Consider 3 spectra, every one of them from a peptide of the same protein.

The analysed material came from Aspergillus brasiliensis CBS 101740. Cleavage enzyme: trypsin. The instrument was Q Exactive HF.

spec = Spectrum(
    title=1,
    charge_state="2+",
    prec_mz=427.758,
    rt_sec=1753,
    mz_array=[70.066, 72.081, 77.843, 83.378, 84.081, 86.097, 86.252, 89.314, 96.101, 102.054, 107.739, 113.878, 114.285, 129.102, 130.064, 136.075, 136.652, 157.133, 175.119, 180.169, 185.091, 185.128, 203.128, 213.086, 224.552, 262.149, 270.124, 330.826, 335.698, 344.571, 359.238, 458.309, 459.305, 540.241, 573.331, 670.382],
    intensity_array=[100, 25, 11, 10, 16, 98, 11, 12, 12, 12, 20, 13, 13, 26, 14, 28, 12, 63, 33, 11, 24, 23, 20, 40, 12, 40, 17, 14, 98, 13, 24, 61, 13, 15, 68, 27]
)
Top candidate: LAPDVIAR - 0.98
Annotation: {"P immonium": 70.066, "V immonium": 72.081, "L/I immonium": 86.097, "a2": 157.133, "y1": 175.119, "internal-PD-CO": 185.091, "b2": 185.128, "internal-PD": 213.086, "y6²⁺": 335.698, "y3": 359.238, "y4": 458.309, "y5": 573.331, "y6": 670.382}

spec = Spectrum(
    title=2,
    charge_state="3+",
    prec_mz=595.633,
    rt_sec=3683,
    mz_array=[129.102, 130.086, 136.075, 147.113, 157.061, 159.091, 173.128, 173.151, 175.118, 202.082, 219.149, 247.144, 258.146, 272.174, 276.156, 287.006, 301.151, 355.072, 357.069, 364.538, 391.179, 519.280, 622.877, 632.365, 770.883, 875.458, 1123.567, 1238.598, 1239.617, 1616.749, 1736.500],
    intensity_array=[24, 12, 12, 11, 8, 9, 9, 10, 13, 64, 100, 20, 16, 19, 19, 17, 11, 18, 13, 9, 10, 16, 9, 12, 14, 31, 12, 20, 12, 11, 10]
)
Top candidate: FVSNVDTFGWLKDEK - 0.99
Annotation: {"y1-H2O": 129.102, "y1-NH3": 130.086, "y1": 147.113, "W immonium": 159.091, "internal-SN": 202.082, "a2": 219.149, "b2": 247.144, "y2-H2O": 258.146, "y2": 276.156, "internal-VSN": 301.151, "y3": 391.179, "y4": 519.280, "y5": 632.365, "y7": 875.458, "y9": 1123.567, "y10": 1238.598}

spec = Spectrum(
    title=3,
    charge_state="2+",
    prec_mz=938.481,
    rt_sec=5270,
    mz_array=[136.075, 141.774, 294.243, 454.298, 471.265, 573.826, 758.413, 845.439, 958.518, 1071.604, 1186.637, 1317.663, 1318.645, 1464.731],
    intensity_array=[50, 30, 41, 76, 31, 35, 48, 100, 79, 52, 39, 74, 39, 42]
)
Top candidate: WGPAFMDLLSSLSPAAGR - 0.90
Annotation: {"y5": 471.265, "y8": 758.413, "y9": 845.439, "y10": 958.518, "y11": 1071.604, "y12": 1186.637, "y13": 1317.663, "b12": 1318.645, "y14": 1464.731}

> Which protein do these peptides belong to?
Sulfite reductase [NADPH] subunit beta (ASPBRDRAFT_78793, A0A1L9U588).